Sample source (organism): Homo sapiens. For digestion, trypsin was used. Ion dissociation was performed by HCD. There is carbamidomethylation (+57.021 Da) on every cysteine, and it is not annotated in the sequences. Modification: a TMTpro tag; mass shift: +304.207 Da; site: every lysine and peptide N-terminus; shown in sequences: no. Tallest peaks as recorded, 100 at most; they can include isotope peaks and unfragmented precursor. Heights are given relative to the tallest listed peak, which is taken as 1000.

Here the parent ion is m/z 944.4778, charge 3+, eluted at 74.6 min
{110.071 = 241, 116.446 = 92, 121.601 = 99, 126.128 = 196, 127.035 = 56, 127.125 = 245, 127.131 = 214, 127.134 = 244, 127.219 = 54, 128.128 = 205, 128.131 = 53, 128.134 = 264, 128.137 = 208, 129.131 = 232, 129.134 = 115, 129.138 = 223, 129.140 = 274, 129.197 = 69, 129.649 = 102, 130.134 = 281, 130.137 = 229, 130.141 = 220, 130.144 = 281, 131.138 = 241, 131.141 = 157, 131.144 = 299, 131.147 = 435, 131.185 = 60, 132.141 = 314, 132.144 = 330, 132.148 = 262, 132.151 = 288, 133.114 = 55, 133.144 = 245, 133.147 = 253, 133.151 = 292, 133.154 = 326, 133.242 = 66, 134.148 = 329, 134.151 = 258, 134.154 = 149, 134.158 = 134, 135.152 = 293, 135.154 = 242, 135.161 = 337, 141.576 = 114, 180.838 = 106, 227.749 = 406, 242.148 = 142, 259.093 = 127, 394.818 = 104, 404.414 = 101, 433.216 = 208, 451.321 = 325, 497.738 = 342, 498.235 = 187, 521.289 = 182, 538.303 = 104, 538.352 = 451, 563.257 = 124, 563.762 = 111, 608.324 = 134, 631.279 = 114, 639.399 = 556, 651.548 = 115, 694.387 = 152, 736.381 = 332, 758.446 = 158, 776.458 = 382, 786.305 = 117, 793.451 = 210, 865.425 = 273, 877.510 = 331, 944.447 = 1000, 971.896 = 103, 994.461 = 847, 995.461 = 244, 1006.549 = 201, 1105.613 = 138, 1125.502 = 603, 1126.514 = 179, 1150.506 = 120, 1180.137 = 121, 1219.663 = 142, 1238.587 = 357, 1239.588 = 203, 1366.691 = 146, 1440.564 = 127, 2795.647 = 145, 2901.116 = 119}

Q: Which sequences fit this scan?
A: SESQEEMLQVFNVETHTSK, probable

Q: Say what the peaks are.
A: imm H 110.071 | tag reporter 126.128 | tag reporter 127.125 | tag reporter 127.131 | tag reporter 127.134 | tag reporter 128.128 | tag reporter 128.131 | tag reporter 128.134 | tag reporter 128.137 | tag reporter 129.131 | tag reporter 129.134 | tag reporter 129.138 | tag reporter 129.140 | tag reporter 130.134 | tag reporter 130.137 | tag reporter 130.141 | tag reporter 130.144 | tag reporter 131.138 | tag reporter 131.141 | tag reporter 131.144 | tag reporter 131.147 | tag reporter 132.141 | tag reporter 132.144 | tag reporter 132.148 | tag reporter 132.151 | tag reporter 133.144 | tag reporter 133.147 | tag reporter 133.151 | tag reporter 133.154 | tag reporter 134.148 | tag reporter 134.151 | tag reporter 134.154 | tag reporter 134.158 | tag reporter 135.152 | tag reporter 135.154 | tag reporter 135.161 | internal LQ 242.148 | internal EE 259.093 | y1 451.321 | b2 521.289 | y2 538.352 | b3 608.324 | y3 639.399 | b4 736.381 | y4-H2O 758.446 | y4 776.458 | b5 865.425 | y5 877.510 | b6 994.461 | b6 iso1 995.461 | y6 1006.549 | y7 1105.613 | b7 1125.502 | b7 iso1 1126.514 | y8 1219.663 | b8 1238.587 | b8 iso1 1239.588